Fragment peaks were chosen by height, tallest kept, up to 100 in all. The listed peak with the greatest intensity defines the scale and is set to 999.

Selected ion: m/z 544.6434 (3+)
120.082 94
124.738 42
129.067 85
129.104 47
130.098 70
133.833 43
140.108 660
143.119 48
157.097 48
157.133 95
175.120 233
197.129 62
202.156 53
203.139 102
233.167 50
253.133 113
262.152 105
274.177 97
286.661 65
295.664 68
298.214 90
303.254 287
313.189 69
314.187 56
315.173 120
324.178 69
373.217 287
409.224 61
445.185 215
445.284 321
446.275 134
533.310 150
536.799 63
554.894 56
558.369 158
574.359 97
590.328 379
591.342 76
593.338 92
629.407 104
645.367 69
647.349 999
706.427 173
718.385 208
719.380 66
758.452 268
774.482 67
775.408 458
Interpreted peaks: 175.120 y1; 262.152 y2; 446.275 y3; 533.310 y4; 590.328 y5; 295.664 y5²⁺; 647.349 y6; 324.178 y6²⁺; 718.385 y7; 775.408 y8; 445.284 b3; 558.369 b4; 629.407 b5; 758.452 b6; 286.661 y5-H2O²⁺; 315.173 y6-H2O²⁺; 233.167 a2; 129.067 int. GA; 129.104 int. VG-CO; 157.097 int. VG; 298.214 int. LK(prop); 120.082 imm(F)
Sequence: FLK(prop)IAEVGAGGSK(prop)SR (90%)
Modified residues: propionylation on K3 and propionylation on K13; Elemental formula: C73H122N20O22; Calculated monoisotopic mass: 1630.9043 Da; Mass error: +2.5 ppm; Intensity explained: 58%; Bonds covered: 12 of 14; Protein match: Transcriptional regulator protein Pur-beta (PURB, Q96QR8); Organism: Homo sapiens; Stretches of unproven order: F1-K3

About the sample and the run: Taxon: Homo sapiens. Conditions of this sample: strain: U2OS; material: cells (histone gel bands from total extract). Digestion was done with trypsin. Acquired on Q Exactive HF with HCD.